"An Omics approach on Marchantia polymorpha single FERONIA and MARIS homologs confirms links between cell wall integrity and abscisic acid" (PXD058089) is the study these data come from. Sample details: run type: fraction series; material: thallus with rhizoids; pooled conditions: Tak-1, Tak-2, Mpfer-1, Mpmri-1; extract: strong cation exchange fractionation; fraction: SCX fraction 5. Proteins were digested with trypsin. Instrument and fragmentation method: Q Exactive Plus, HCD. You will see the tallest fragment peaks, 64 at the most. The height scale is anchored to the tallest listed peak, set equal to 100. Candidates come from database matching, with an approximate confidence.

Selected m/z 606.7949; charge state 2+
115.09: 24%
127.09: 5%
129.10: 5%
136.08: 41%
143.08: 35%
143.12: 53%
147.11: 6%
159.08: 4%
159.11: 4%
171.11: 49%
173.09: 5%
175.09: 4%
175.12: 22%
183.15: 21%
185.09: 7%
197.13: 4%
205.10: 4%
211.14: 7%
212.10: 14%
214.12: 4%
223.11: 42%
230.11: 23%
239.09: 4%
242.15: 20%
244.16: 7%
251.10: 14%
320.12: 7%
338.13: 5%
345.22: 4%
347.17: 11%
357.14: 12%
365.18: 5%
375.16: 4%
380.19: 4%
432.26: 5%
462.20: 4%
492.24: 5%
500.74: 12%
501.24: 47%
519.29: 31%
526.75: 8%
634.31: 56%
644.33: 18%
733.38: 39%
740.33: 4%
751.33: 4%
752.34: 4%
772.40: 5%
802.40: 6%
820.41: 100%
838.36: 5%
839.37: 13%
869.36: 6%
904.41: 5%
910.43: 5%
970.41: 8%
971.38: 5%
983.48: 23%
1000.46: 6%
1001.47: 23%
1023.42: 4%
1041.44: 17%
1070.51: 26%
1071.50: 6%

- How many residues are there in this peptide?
  Residue count: 12.

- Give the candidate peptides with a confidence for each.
  AASYSVDSSAVR (confidence 0.99)

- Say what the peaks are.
  m/z 175.12: y1
m/z 345.22: y3
m/z 432.26: y4
m/z 519.29: y5
m/z 634.31: y6
m/z 733.38: y7
m/z 820.41: y8
m/z 983.48: y9
m/z 1070.51: y10
m/z 143.08: b2
m/z 230.11: b3
m/z 802.40: y8-H2O
m/z 526.75: y10-H2O(2+)
m/z 212.10: b3-H2O
m/z 375.16: b4-H2O
m/z 462.20: b5-H2O
m/z 115.09: a2
m/z 143.12: internal-AV-CO
m/z 159.08: internal-AS
m/z 171.11: internal-AV
m/z 223.11: internal-SY-CO
m/z 251.10: internal-SY
m/z 320.12: internal-SYS-H2O
m/z 338.13: internal-SYS
m/z 136.08: imm Y